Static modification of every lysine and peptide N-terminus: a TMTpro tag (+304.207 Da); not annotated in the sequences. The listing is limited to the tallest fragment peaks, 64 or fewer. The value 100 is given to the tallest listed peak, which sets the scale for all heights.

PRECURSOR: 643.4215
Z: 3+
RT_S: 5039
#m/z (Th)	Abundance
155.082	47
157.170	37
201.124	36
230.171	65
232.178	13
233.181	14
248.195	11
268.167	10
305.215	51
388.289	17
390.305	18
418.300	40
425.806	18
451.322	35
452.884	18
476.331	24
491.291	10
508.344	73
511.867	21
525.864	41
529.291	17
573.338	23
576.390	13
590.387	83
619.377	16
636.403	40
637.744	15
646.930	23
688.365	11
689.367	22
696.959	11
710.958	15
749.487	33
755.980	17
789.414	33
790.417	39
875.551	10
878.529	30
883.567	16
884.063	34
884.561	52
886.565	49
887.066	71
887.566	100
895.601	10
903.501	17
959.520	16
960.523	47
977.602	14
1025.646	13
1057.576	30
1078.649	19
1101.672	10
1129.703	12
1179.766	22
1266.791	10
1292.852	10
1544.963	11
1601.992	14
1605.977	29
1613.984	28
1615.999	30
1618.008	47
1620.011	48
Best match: IKTVELQGK - 99%
Mods: only the fixed ones; Formula: C69[13C]21H157N15[15N]6O23; Calculated mass: 1927.2288 Da; Mass error: +7.2 ppm; Intensity explained: 35%; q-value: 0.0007; Observed mass: 1927.243 Da; Order not shown by the fragments: none
Fragment assignments: 305.215 is whole tag, 390.305 is a1, 418.300 is b1, 425.806 is b2^2, 451.322 is y1, 476.331 is b3^2, 508.344 is y2, 525.864 is b4^2, 590.387 is b5^2, 619.377 is y3-17, 636.403 is y3, 637.744 is p-17^3, 646.930 is b6^2, 710.958 is b7^2, 749.487 is y4, 755.980 is y8^2, 878.529 is y5, 977.602 is y6, 1078.649 is y7, 1179.766 is b5, 1292.852 is b6

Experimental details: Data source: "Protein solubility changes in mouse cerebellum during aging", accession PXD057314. The specimen is from Mus musculus. The sample: run type: fraction series; material: cerebellum; fraction: 30. Proteins were cut into peptides with trypsin. Mass spectrometer Orbitrap Exploris 480, fragmentation HCD.